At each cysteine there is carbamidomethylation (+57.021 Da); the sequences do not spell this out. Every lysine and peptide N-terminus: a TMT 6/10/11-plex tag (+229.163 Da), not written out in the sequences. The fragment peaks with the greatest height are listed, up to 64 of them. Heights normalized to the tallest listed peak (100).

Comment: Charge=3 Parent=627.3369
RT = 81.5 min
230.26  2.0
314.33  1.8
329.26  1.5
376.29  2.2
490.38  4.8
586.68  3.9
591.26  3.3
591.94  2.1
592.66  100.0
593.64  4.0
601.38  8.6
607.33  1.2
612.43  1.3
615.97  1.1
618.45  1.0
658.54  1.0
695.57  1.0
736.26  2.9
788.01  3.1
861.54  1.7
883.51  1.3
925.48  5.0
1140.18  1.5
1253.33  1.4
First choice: TFEEFQELHNK
Posterior probability: 90%
Other candidates: none close
Mods: only the fixed ones; Calculated mass: 1878.9882 Da; Precursor mass error: +0.4 ppm; Explained intensity: 8%; Precursor neutral mass: 1878.989 Da; Stretches of unproven order: T1-E3, Q6-H9
Ions assigned: 376.29 = y1 | 490.38 = y2 | 607.33 = b3 | 736.26 = b4 | 883.51 = b5

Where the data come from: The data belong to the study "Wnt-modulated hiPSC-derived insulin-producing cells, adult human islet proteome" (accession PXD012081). The sample under study is from Homo sapiens. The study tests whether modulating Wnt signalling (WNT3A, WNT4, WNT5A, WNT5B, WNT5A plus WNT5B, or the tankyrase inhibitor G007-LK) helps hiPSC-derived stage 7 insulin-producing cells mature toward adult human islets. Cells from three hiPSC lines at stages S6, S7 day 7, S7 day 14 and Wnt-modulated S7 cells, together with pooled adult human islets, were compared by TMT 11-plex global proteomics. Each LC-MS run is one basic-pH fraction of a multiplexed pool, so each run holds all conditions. The sample: run type: fraction series; material: hiPSC-derived pancreatic endocrine cells and adult pancreatic islets (mixed in TMT pool); extract: basic pH reversed-phase peptide fraction. The protein sample was treated with trypsin for digestion. Recorded with CID fragmentation (instrument: Orbitrap Fusion). Fragment tolerance: 0.5 m/z.